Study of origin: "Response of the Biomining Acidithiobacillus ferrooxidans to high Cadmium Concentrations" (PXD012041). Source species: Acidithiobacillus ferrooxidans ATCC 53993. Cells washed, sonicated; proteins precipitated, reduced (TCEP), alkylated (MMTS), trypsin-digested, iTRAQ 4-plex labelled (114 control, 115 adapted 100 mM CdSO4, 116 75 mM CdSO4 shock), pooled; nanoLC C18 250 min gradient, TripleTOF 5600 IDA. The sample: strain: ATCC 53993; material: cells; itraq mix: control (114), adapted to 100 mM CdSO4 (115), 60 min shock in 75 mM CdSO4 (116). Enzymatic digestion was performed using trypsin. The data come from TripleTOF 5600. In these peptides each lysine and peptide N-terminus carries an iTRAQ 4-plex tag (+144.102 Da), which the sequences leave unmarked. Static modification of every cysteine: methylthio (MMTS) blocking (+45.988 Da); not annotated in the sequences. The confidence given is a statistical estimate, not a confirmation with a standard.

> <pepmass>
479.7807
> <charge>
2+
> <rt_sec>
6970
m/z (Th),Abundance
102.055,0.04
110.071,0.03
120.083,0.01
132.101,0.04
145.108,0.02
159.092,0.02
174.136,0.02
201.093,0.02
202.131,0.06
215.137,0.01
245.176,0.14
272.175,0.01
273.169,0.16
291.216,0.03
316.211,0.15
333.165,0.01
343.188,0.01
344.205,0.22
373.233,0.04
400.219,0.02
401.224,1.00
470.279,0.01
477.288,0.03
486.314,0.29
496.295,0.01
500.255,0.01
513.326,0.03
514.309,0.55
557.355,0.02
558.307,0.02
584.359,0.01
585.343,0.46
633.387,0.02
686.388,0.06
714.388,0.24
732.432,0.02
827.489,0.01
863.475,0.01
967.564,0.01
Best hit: GAAGIAELL
How sure: near certain, 99%
Modified residues: only the fixed ones | Calculated mass: 957.5617 Da | Error: -15.5 ppm | From protein: Roadblock/LAMTOR2 domain-containing protein (DN052_09245, A0A2W1KMR7) | Observed mass: 957.547 Da | Order not fixed by the main ion series: none
Peak labels:
imm(E): 102.055
y(1): 132.101
cleaved tag: 145.108
a(1): 174.136
b(1): 202.131
a(2): 245.176
b(2): 273.169
a(3): 316.211
b(3): 344.205
a(4): 373.233
b(4): 401.224
a(5): 486.314
b(5)-H2O: 496.295
b(5): 514.309
a(6): 557.355
b(6): 585.343
b(7): 714.388